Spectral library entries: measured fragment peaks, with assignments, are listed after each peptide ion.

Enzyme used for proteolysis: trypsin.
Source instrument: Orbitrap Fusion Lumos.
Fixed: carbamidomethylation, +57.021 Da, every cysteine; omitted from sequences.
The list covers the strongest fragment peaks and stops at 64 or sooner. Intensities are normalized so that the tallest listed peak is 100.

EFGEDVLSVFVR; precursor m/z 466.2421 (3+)
129.07 2
129.10 4
130.09 2
133.57 1
136.08 3
141.07 2
143.12 1
147.11 3
147.20 1
158.09 2 y(1)-NH3
159.08 1 int GE-CO
159.11 7 int SV-CO
175.12 14 y(1)
183.11 3 int LS-H2O
187.07 13 int GE
187.11 7 int SV
201.12 4 int LS
215.10 2 int DV
219.15 6 int VF-CO
226.12 1
229.12 2
231.11 13
245.08 3 int ED
247.14 4 int VF
249.12 7 a(2)
257.16 6 y(2)-NH3
259.11 7 b(2)-H2O
274.19 6 y(2)
284.09 6 int GED-H2O
289.16 2
294.18 2
302.10 22 int GED
334.18 4 int SVF
344.14 3 int EDV
361.03 5
373.17 3
404.23 7 y(3)-NH3
421.26 40 y(3)
433.09 4
445.17 4 b(4)-H2O
449.17 5 int FGED
520.24 3
520.32 26 y(4)
542.19 4
560.20 12 b(5)-H2O
578.21 4 b(5)
607.36 100 y(5)
632.26 5
702.43 5 y(6)-H2O
720.44 26 y(6)
725.04 11
Chance of being right: 99%

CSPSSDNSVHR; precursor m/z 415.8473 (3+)
129.07 8
129.10 32
130.09 6
133.04 9 a(1)
147.11 9
157.06 16
157.10 16 int SP-CO
158.03 4
161.04 5
167.08 4 int SP-H2O
175.05 15
175.12 39 y(1)
185.09 13 int SP
203.05 9
220.08 36 a(2)
240.14 4
248.07 11 b(2)
258.15 4
266.12 6
270.12 51
271.11 6
288.20 13
288.67 4
295.15 6 y(2)-NH3
312.18 32 y(2)
319.16 6
323.15 4
332.19 9
344.98 5
373.22 4
387.15 8 int PSSD
394.22 17 y(3)-NH3
398.20 7
399.20 4
406.21 6
411.25 15 y(3)
422.22 25
498.28 21 y(4)
505.26 4
553.29 5
571.32 5
573.33 14
595.30 5 y(5)-NH3
602.33 11
606.32 5
612.32 30 y(5)
619.32 5
685.36 6
690.95 20
702.39 4
703.37 30
710.33 6 y(6)-NH3
716.38 6
727.35 18 y(6)
797.36 8 y(7)-NH3
812.42 22
814.38 45 y(7)
818.43 4
883.40 8 y(8)-H2O
884.39 19 y(8)-NH3
901.42 100 y(8)
980.44 4
998.46 13 y(9)
1075.57 5
Chance of being right: 99%

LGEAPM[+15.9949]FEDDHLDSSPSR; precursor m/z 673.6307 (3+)
171.11 23 b(2)
171.15 18
175.12 10 y(1)
181.10 9
187.07 13
197.13 12
199.14 13
201.09 9
201.12 24
204.13 14
215.14 21
217.14 8
229.12 41
245.09 21
258.11 20 int GEA
270.18 10
300.16 28 b(3)
319.16 7
342.20 22
359.20 12 y(3)
427.18 8
430.23 21
448.20 8
533.27 60 y(5)
556.22 9
567.25 7
585.26 32
648.29 53 y(6)
671.25 12
687.26 14
705.38 32
716.30 19
751.26 10 int PM[+15.9949]FEDD
761.38 48 y(7)
802.28 8
817.38 13
818.45 8
825.35 8
828.38 8
856.37 19
874.37 99
898.44 57 y(8)
932.50 9
974.48 13
975.48 30
987.40 11
1005.41 78
1013.46 28 y(9)
1104.55 24
1118.50 41
1128.49 41 y(10)
1147.57 13
1233.52 34
1257.53 43 y(11)
1328.67 14
1404.60 94 y(12)
1458.82 12
1470.62 8
1487.64 51 y(13)-CH4SO
1515.62 11
1551.64 25 y(13)
1555.86 21
1584.70 100 y(14)-CH4SO
1648.69 90 y(14)
Chance of being right: 99%